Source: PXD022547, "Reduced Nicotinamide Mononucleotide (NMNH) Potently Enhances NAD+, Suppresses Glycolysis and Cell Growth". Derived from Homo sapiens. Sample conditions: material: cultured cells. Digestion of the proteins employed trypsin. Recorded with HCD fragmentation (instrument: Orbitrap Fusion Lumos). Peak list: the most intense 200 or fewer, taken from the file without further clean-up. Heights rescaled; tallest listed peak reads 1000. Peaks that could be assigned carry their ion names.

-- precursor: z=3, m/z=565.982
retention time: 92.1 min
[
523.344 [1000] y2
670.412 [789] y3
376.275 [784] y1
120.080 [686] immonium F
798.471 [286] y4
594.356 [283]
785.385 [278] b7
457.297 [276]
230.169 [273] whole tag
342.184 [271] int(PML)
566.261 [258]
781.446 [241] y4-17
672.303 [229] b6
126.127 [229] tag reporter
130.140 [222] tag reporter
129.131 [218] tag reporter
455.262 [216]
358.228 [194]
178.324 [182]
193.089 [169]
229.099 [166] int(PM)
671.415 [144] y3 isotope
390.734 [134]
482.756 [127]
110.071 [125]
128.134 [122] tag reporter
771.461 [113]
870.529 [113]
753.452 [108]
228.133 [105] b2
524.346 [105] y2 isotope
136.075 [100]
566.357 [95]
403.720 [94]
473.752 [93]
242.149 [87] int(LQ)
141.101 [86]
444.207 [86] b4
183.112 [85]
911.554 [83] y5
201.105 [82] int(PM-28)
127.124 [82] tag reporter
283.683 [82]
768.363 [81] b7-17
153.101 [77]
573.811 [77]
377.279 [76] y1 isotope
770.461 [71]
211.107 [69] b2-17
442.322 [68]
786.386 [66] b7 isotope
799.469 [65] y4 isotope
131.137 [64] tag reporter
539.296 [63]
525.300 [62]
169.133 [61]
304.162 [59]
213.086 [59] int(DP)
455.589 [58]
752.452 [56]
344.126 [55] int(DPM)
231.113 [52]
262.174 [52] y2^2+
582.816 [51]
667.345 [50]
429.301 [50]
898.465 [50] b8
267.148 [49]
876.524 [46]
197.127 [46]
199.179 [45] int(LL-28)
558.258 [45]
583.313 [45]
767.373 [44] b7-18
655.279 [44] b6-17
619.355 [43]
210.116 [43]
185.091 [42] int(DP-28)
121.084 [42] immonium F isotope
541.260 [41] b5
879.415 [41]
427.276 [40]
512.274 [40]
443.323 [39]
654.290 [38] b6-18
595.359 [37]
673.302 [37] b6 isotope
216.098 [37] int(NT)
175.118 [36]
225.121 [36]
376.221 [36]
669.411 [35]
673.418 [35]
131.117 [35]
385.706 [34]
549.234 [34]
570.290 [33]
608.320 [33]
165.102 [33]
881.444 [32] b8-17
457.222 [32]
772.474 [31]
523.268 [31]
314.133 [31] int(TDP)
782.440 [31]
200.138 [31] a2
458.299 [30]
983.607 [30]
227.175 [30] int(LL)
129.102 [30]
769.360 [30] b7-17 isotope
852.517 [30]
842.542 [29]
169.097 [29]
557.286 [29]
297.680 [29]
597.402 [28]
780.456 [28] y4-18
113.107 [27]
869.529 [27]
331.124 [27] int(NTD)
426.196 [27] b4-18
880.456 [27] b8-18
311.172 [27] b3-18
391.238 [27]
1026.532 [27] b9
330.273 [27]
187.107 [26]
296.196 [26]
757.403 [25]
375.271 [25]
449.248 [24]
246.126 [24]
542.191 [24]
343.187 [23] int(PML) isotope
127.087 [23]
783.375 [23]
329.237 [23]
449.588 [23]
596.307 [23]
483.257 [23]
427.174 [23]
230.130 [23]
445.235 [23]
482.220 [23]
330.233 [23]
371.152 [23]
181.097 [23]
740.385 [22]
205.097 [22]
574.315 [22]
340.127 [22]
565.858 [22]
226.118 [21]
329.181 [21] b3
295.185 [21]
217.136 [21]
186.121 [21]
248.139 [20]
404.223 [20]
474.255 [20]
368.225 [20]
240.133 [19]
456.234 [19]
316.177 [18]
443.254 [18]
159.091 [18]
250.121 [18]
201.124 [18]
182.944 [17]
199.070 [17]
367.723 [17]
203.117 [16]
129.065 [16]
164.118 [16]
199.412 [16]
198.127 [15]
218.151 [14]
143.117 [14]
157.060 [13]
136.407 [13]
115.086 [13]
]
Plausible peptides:
1. LNTDPMLLQFFK(+229.16): very strong, 99%
Modified residues: a TMT 6/10/11-plex tag on K12
Calculated monoisotopic mass: 1694.9269 Da
Intensity explained: 56%
Protein match: Ubiquitin carboxyl-terminal hydrolase 7 (USP7, Q93009)
Location: 830-841
Organism: Homo sapiens
Observed mass: 1694.924 Da
Order taken from the database: L1-N2